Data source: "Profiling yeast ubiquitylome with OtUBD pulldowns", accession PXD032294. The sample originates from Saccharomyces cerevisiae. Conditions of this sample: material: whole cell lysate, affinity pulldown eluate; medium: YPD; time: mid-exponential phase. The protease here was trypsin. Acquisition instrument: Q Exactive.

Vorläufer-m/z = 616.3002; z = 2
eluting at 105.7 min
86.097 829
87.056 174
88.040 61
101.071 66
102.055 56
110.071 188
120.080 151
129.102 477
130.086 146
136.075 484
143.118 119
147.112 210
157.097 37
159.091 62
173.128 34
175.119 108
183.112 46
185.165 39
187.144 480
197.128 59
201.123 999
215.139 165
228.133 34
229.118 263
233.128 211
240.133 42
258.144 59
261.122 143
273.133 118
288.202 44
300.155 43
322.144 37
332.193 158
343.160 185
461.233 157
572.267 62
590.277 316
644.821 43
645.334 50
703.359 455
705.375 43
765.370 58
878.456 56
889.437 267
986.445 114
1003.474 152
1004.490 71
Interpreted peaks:
  147.112 y1 +K
  332.193 y3 +GQ
  461.233 y4 +E
  590.277 y5 +E
  703.359 y6 +L
  889.437 y7 +W
  1003.474 y8 +N
  229.118 b2 +DL
  343.160 b3 +N
  129.102 y1-H2O
  130.086 y1-NH3
  258.144 y2-NH3
  572.267 y5-H2O
  986.445 y8-NH3
  88.040 a1
  201.123 a2
  228.133 internal LN
  86.097 Imm-L/I
  87.056 Imm-N
  101.071 Imm-Q
  102.055 Imm-E
  159.091 Imm-W
Sequence: DLNWLEEGQK
Confidence: 99%
Modified residues: none
Formula: C54H82N14O19
Theoretical neutral mass: 1230.5881 Da
Backbone bonds with an ion: 7 of 9
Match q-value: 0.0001
Protein: Phosphatidylinositol 4-phosphate 5-kinase MSS4 (MSS4, P38994)
Measured neutral mass: 1230.586 Da
Order not shown by the fragments: D1-L2, G8-Q9